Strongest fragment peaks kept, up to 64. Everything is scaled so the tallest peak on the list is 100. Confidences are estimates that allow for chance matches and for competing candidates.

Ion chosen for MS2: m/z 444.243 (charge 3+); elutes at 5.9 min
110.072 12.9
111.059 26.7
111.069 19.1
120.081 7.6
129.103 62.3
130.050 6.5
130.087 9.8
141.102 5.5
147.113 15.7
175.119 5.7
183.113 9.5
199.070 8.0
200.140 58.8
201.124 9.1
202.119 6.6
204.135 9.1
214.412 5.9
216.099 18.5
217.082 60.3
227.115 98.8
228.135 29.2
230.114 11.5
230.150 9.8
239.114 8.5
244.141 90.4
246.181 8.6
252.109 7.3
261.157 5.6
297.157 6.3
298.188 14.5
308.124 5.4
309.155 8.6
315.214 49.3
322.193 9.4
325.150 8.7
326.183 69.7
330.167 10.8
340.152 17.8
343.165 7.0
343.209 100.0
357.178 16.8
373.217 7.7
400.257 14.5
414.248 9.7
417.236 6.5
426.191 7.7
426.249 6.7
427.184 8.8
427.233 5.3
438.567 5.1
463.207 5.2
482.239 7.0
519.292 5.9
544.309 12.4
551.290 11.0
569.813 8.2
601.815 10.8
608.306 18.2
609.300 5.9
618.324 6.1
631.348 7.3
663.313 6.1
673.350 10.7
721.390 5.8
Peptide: KTHDKITNM(+15.99)VK, probability 0.90
Intensity explained: 18%
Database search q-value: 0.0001
Measured neutral mass: 1329.707 Da
Fragment ions:
immonium H	110.07
y1-18	129.10
y1-17	130.09
y1	147.11
b2	230.15
y2	246.18
b5-17^2	297.16
p-17^3	438.57
b4	482.24
y9-64^2	519.29
y5-64	544.31
y9^2	551.29
y10-64^2	569.81
y10^2	601.82
y5	608.31
y6	721.39

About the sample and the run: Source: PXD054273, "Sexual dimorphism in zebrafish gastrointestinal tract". Sample from Danio rerio. The sample: material: gastrointestinal tract. The enzyme used for digestion was trypsin. For these measurements the instrument was Q Exactive HF and fragmentation was done by HCD.